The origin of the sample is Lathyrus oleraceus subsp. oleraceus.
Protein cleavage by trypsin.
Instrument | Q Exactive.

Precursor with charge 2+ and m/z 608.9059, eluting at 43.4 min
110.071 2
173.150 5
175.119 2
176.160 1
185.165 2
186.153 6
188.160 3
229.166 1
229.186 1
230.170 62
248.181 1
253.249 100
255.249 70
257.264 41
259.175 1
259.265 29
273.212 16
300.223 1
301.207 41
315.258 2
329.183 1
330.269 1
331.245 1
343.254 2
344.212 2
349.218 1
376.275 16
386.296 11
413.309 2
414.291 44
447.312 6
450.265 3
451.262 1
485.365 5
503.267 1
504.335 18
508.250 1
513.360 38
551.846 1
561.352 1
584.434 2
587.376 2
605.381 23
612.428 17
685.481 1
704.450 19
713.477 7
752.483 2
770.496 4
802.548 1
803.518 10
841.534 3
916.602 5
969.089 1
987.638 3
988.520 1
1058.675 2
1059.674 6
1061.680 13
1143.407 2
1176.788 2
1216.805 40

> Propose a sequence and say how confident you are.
{"(tmt)-AIVVTGAK(tmt)": "high"}

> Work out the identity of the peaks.
230.170 = intact tag | 414.291 = b2 | 301.207 = b1 | 1216.805 = p | 513.360 = b3 | 605.381 = y4 | 704.450 = y5 | 504.335 = y3 | 612.428 = b4 | 376.275 = y1 | 273.212 = a1 | 386.296 = a2 | 803.518 = y6 | 713.477 = b5 | 447.312 = y2 | 485.365 = a3 | 916.602 = y7 | 770.496 = b6 | 841.534 = b7 | 752.483 = b6-H2O | 584.434 = a4 | 344.212 = y5-NH3++ | 587.376 = y4-H2O | 685.481 = a5 | 329.183 = int(VTGA)

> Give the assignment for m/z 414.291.
Ion: b2. m/z: 414.291. Corresponds to the first 2 residues (AI), charge 1+.

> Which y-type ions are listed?
y1, y2, y3, y4, y5, y6 and y7.

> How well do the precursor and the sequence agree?
theoretical_mz=608.9051; error=+1.3 ppm.

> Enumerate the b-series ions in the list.
b1, b2, b3, b4, b5, b6 and b7.